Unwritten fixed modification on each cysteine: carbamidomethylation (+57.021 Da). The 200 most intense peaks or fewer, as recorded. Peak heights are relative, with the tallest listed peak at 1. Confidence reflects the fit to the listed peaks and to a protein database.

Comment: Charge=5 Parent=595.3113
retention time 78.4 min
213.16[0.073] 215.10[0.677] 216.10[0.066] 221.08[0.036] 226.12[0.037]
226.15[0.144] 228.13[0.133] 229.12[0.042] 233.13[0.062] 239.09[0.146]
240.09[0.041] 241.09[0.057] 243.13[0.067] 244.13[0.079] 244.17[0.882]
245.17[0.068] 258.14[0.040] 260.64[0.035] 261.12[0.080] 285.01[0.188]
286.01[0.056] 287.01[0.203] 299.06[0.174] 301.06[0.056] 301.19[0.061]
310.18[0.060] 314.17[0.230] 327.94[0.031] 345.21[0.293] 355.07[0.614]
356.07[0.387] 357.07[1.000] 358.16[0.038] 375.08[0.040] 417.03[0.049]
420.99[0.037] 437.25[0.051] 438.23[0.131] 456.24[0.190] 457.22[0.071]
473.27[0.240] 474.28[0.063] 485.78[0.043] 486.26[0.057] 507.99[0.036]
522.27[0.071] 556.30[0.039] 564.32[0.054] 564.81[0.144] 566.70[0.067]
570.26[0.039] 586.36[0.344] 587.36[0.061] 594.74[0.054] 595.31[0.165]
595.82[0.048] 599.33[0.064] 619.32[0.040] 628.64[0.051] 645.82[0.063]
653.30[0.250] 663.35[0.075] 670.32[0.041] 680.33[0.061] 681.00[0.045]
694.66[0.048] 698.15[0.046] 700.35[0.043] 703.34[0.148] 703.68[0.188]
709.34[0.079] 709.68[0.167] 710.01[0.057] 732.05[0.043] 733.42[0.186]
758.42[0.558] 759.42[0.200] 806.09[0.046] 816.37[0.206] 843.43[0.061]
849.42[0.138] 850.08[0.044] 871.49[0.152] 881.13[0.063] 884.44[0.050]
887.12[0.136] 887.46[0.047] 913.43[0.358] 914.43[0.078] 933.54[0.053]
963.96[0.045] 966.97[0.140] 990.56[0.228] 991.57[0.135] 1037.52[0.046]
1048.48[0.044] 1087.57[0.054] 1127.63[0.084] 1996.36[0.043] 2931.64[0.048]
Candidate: VDVLEDKLKGEMMDLQHGSLFLQTPK at M+1, fairly confident
Modifications: none
Elemental formula: C131H215N33O41S2
Share of listed intensity explained: 38%
Bond coverage: 12 of 25
Protein match: L-lactate dehydrogenase B chain (LDHB, P07195)
Protein positions: 52-77
Organism: Homo sapiens
Observed mass: 2971.520 Da (M+1 peak)
Residues whose order the peaks leave open: V1-D2, L4-E5, D6-Q16, P25-K26
Explained peaks: 244.17 = y2, 215.10 = b2, 586.36 = y5, 345.21 = y3, 653.30 = b6-H2O, 473.27 = y4, 314.17 = b3, 990.56 = y9, 456.24 = y4-NH3, 733.42 = y6, 709.68 = b19 3+ isotope, 564.81 = y10 2+ isotope, 226.15 = y2-H2O, 228.13 = y4-H2O 2+, 1127.63 = y10, 709.34 = b19 3+, 245.17 = y2 isotope, 216.10 = b2 isotope, 474.28 = y4 isotope, 680.33 = b18 3+, 587.36 = y5 isotope, 486.26 = LEDK internal, 710.01 = b19 3+ 2nd isotope, 564.32 = y10 2+, 933.54 = y8, 806.09 = y21 3+, 258.14 = GSL internal, 556.30 = b5, 358.16 = LED internal

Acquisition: This sample is of Homo sapiens origin. The sample: clinical group: rheumatoid arthritis; material: CD4+ T cells; treatment: tocilizumab; time: 4 months; method: LC-MS/MS Q Exactive. Fragmentation = HCD.